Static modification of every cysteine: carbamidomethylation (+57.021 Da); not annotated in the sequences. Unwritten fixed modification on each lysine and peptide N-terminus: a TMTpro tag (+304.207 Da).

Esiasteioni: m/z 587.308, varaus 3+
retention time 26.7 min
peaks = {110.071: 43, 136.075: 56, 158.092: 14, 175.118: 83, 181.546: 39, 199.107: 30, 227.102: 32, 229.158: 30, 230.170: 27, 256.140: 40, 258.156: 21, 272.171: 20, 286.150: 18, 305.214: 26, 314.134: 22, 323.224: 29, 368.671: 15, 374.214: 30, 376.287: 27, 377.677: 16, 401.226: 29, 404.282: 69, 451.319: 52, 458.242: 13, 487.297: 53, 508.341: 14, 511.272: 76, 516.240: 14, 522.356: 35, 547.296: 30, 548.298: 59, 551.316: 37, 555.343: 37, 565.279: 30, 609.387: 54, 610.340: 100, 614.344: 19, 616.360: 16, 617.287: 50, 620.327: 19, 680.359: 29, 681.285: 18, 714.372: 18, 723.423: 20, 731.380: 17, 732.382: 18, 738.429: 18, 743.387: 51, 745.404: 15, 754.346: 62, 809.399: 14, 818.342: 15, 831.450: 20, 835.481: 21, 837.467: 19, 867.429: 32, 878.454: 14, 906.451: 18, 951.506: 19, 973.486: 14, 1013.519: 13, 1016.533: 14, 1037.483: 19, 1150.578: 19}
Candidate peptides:
* VM[Oxidation]EENNIVHQAR 99%
Mods: oxidation on M2
Chemical formula: C67[13C]7H123N21[15N]2O24S
Theoretical neutral mass: 1758.9008 Da
Share of listed intensity explained: 38%
Backbone bonds with an ion: 10 of 11
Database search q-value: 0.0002
Protein match: Oxysterol-binding protein (Osbpl7, A2A716)
Position in protein: 788-799
Protein's organism: Mus musculus
Measured neutral mass: 1758.902 Da
Fragment assignments: 175.118 is y1; 374.214 is y3; 511.272 is y4; 256.140 is y4^2; 610.340 is y5; 723.423 is y6; 837.467 is y7; 951.506 is y8; 404.282 is b1; 551.316 is b2; 680.359 is b3; 809.399 is b4; 1037.483 is b6; 1150.578 is b7; 158.092 is y1-NH3; 616.360 is b3-CH4SO; 745.404 is b4-CH4SO; 973.486 is b6-CH4SO; 376.287 is a1; 110.071 is imm. H; 305.214 is intact tag

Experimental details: The sample was sourced from Mus musculus. Sample details: material: cerebellum; tmt mix: wild type and Fmr1 knockout. Digestion was done with trypsin. MS2 spectra: HCD, acquired on Orbitrap Eclipse.